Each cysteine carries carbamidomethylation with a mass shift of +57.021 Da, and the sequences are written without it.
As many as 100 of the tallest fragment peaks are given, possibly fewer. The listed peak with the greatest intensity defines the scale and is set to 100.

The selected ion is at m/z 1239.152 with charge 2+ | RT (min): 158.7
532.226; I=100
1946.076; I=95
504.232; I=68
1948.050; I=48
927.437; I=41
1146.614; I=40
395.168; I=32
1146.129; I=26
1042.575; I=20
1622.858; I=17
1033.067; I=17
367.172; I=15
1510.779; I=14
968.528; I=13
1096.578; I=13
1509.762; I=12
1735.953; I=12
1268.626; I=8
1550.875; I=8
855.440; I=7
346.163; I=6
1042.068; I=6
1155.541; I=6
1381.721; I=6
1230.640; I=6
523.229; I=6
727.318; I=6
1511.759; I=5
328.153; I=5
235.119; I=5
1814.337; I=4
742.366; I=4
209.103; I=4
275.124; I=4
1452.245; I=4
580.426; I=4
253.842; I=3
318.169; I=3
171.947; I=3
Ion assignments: 523.229 y(4); 727.318 y(6) +GF; 927.437 y(8) +SL; 1155.541 y(10) +LD; 1268.626 y(11) +I; 1381.721 y(12) +L; 1509.762 y(13) +Q; 1622.858 y(14) +I; 1735.953 y(15) +L; 1946.076 y(17) +PL; 1042.068 y(18)^2+ +H; 1146.129 y(20)^2+ +AH; 395.168 b(4); 532.226 b(5) +H; 742.366 b(7) +PL; 855.440 b(8) +L; 968.528 b(9) +I; 1096.578 b(10) +Q; 1550.875 b(14); 1033.067 y(18)-H2O^2+; 367.172 a(4); 504.232 a(5); 1230.640 parent-NH3^2+; 209.103 internal AH; 235.119 internal HP; 275.124 internal HH; 346.163 internal AHH
Rank 1: ADAHHPLLIQLILDSLGFTCSR (secure, 99%)
Molecular formula: C110H177N31O32S | Theoretical neutral mass: 2476.2897 Da | Share of listed intensity explained: 78% | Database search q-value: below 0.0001 | Organism: Nematostella vectensis | Stretches of unproven order: A1-D2, A3-H4, P6-L7, L13-D14, S15-L16, G17-F18, T19-R22

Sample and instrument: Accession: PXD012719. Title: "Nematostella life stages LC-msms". The sample material stems from Nematostella vectensis. Proteins were digested with trypsin. Instrument used: Q Exactive. Fragmentation used: HCD.